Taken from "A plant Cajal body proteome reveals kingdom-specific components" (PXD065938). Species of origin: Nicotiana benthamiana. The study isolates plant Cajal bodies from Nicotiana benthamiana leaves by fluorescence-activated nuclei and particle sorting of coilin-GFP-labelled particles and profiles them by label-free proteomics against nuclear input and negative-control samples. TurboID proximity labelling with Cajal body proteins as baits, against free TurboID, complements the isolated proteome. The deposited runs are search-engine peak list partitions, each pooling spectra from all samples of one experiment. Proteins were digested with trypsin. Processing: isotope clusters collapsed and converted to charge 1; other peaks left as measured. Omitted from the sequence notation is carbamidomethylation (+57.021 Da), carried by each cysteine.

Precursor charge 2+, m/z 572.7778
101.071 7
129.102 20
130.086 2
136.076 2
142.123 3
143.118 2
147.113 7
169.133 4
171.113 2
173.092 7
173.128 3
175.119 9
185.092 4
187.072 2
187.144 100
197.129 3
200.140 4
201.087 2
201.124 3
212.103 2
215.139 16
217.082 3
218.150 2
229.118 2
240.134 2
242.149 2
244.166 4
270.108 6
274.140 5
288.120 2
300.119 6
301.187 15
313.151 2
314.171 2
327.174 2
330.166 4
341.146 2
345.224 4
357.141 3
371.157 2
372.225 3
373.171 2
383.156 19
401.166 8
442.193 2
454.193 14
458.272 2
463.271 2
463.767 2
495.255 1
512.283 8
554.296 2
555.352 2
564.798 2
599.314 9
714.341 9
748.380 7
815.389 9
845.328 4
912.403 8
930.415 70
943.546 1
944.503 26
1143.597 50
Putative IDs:
1. TIDTDSPNPGK [very strong, 99%]
PTMs: none
Molecular formula: C47H77N13O20
Theoretical neutral mass: 1143.5408 Da
Error: +0.2 ppm
Explained intensity: 58%
Bonds covered: 7 of 10
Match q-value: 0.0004
Neutral mass: 1143.541 Da
Residues whose order the peaks leave open: T1-I2, P7-N8, P9-G10
Ions assigned:
y1 +K 147.113
y3 +PG 301.187
y5 +PN 512.283
y6 +S 599.314
y7 +D 714.341
y8 +T 815.389
y9 +D 930.415
b2 +TI 215.139
b3 +D 330.166
y1-H2O 129.102
y1-NH3 130.086
y5-NH3 495.255
y9-H2O 912.403
b2-H2O 197.129
a2 187.144
int(SP) 185.092
int(ID-CO) 201.124
int(PN) 212.103
int(DT) 217.082
int(ID) 229.118
int(DSP) 300.119
int(TDSP) 401.166